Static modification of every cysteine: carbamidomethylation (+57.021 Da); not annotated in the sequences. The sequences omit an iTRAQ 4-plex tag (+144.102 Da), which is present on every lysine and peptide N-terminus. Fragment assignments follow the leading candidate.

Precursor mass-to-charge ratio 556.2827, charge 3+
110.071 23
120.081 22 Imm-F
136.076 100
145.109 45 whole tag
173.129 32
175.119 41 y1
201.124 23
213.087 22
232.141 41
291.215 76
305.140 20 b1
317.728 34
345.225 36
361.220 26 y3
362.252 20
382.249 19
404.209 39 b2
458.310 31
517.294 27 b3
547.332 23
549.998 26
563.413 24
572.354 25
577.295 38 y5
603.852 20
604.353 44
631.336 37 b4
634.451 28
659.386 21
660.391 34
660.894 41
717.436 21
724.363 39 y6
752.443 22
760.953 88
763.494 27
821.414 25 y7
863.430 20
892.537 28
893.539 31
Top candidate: CVINASGPFTDSVR
Reliability: 99%
Mods: only the fixed ones
Elemental formula: C68[13C]3H115N20[15N]O23S
Precursor mass error: -0.2 ppm
Explained intensity: 27%
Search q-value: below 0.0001
Protein match: Glycerol-3-phosphate dehydrogenase, mitochondrial (Gpd2, Q64521)
Location: 285-298
Taxon: Mus musculus
Neutral mass: 1665.826 Da
Order taken from the database: A5-G7, T10-D11, S12-V13

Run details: organism=Mus musculus. Experimental condition: material: sperm; itraq mix: Cmtm4 knockout and wild type. enzyme=trypsin. Data were collected on Q Exactive.